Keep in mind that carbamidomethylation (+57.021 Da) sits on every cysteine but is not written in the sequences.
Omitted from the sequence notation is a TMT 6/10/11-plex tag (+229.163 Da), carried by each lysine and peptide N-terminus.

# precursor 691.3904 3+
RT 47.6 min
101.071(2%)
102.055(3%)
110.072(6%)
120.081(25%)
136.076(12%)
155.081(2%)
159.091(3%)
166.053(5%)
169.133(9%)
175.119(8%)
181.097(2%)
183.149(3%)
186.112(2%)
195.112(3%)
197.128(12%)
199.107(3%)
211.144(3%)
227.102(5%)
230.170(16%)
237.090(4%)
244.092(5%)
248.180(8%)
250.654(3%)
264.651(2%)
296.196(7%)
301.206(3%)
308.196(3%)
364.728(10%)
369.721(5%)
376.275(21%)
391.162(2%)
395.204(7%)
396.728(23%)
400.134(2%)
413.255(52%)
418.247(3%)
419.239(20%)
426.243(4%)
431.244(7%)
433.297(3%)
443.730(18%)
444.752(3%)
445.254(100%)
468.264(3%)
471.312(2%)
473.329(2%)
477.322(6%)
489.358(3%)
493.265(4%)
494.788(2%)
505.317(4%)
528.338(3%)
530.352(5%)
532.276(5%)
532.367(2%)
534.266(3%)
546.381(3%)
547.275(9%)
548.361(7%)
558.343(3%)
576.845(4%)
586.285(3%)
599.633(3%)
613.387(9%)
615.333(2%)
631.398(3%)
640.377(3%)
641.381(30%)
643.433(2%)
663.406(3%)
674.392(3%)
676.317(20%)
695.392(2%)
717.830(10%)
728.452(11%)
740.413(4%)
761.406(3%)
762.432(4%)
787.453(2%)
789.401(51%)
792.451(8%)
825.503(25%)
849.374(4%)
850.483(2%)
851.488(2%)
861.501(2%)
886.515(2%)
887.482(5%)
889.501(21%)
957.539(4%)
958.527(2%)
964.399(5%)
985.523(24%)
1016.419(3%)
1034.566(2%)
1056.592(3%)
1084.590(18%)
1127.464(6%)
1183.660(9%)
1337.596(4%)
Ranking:
1) AMDELPVVVPPM(+15.99)ATK (very high, 99%)
Molecular formula: C87[13C]8H160N18[15N]2O26S2
Matched intensity: 56%
Bond coverage: 12 of 14
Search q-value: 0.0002
Matched peaks: immonium E = 102.055; whole tag = 230.170; internal-PVV = 296.196; b1 = 301.206; y5-CH4SO^2 = 364.728; y1 = 376.275; y5^2 = 396.728; y6-CH4SO^2 = 413.255; y6^2 = 445.254; y2 = 477.322; y7^2 = 494.788; y3-H2O = 530.352; b3 = 547.275; y3 = 548.361; y4-CH4SO = 631.398; b4 = 676.317; y4 = 695.392; y5-CH4SO = 728.452; a5 = 761.406; b5 = 789.401; y5 = 792.451; y6-CH4SO = 825.503; y6 = 889.501; b7 = 985.523; a8 = 1056.592; b8 = 1084.590; b9 = 1183.660

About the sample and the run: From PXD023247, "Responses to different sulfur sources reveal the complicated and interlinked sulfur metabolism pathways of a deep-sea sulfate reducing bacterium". The sample under study is from Oceanidesulfovibrio marinus. Experimental condition: run type: fraction series; strain: CS1; material: cells. Protein digestion was performed with trypsin. The spectra come from Q Exactive Plus, and fragmentation was by HCD.